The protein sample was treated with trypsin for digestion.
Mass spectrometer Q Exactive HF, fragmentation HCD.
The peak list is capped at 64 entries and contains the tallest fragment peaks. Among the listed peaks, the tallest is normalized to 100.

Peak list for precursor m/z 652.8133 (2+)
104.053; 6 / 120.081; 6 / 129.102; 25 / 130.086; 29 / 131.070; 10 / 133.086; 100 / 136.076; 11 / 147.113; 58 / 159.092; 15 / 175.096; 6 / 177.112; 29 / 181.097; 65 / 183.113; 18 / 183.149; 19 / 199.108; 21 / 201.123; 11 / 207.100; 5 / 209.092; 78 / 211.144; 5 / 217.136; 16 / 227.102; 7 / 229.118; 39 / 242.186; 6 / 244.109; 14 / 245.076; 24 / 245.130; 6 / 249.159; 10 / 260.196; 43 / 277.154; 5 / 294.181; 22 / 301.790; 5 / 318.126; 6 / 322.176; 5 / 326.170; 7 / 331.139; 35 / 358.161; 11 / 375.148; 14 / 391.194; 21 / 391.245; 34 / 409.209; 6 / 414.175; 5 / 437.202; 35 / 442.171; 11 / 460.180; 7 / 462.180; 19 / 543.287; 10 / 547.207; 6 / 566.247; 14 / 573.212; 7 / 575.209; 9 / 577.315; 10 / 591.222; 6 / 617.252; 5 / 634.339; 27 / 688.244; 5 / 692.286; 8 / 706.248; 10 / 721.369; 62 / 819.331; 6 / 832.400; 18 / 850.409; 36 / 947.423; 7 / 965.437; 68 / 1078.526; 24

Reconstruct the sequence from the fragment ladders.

A neutral mass of 1303.612 Da follows from the precursor at m/z 652.8133 with charge 2+.

Reading the y ions from the C-terminus, with water plus a proton (19.018) as the start:
y1 147.113: +128.095 = K
y2 260.196: +113.083 = L/I
y4 577.315: +317.119 = a gap that could be M + W
y5 634.339: +57.024 = G
y6 721.369: +87.030 = S
y7 850.409: +129.040 = E
y8 965.437: +115.028 = D
y9 1078.526: +113.089 = L/I
From the end of the y ladder to the whole peptide (MH+): 226.09 = a gap that could be E + P

Result: [gap 226.09]LDESG[gap 317.119]LK, incomplete where a mass is shown. L = Leu or Ile.

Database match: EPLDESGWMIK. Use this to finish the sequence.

EP accounts for the 226.09 gap (calc. 226.095).
WM accounts for the 317.119 gap (calc. 317.120).
Whole peptide: calculated 1303.612 Da, measured 1303.612.

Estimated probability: 99%
Explained peaks: 147.113 [y1], 260.196 [y2], 577.315 [y4], 634.339 [y5], 721.369 [y6], 850.409 [y7], 965.437 [y8], 1078.526 [y9], 227.102 [b2], 129.102 [y1-H2O], 130.086 [y1-NH3], 242.186 [y2-H2O], 832.400 [y7-H2O], 947.423 [y8-H2O], 209.092 [b2-H2O], 322.176 [b3-H2O], 437.202 [b4-H2O], 566.247 [b5-H2O], 199.108 [a2], 183.149 [PL-CO internal], 201.123 [LD-CO internal], 211.144 [PL internal], 217.136 [MI-CO internal], 229.118 [LD internal], 244.109 [GW internal], 245.076 [DE internal], 245.130 [MI internal], 318.126 [WM internal], 326.170 [PLD internal], 331.139 [SGW internal], 358.161 [LDE internal], 375.148 [GWM internal], 460.180 [ESGW internal], 462.180 [SGWM internal], 104.053 [imm M], 159.092 [imm W]